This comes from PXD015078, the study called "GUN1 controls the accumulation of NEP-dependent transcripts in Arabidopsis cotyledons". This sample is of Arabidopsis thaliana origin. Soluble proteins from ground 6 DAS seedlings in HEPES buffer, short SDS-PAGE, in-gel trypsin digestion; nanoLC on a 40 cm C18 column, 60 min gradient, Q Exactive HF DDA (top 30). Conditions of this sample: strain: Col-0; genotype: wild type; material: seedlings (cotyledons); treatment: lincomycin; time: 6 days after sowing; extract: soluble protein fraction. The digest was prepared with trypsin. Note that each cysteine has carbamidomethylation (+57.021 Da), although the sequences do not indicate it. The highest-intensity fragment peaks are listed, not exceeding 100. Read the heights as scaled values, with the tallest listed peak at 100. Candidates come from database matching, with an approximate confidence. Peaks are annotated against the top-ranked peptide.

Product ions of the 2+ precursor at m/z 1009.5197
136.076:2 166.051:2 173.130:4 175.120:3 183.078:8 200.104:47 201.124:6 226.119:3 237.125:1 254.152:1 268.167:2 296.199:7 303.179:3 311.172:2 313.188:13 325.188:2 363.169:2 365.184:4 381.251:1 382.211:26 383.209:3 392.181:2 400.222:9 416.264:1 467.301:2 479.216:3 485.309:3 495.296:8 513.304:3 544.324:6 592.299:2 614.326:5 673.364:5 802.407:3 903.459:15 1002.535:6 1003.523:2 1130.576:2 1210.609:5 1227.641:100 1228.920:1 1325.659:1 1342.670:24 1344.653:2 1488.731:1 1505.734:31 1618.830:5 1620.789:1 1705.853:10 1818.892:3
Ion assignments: 175.12 = y1 +R; 303.18 = y2 +Q; 416.26 = y3 +I; 544.32 = y4 +Q; 673.36 = y5 +E; 802.41 = y6 +E; 903.46 = y7 +T; 1002.54 = y8 +V; 1130.58 = y9 +Q; 1227.64 = y10 +P; 614.33 = y10(2+); 1342.67 = y11 +D; 1505.73 = y12 +Y; 1618.83 = y13 +I; 1705.85 = y14 +S; 200.10 = b2 +AQ; 313.19 = b3 +I; 400.22 = b4 +S; 513.30 = b5 +I; 1210.61 = y10-NH3; 183.08 = b2-NH3; 382.21 = b4-H2O; 495.30 = b5-H2O; 485.31 = a5; 173.13 = int. IS-CO; 201.12 = int. IS; 226.12 = int. PQ; 325.19 = int. PQV; 392.18 = int. IYD; 479.22 = int. SIYD; 136.08 = imm. Y
Candidate sequences:
1. AQISIYDPQVTEEQIQR (prob. 99%)
Modified residues: none
Elemental formula: C87H140N24O31
Monoisotopic mass: 2017.0116 Da
Mass error: +6.5 ppm
Explained intensity: 90%
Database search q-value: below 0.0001
Protein match: UDP-glucose 6-dehydrogenase 4 (UGD4, Q9FM01)
Position in protein: 358-374
Neutral mass: 2017.025 Da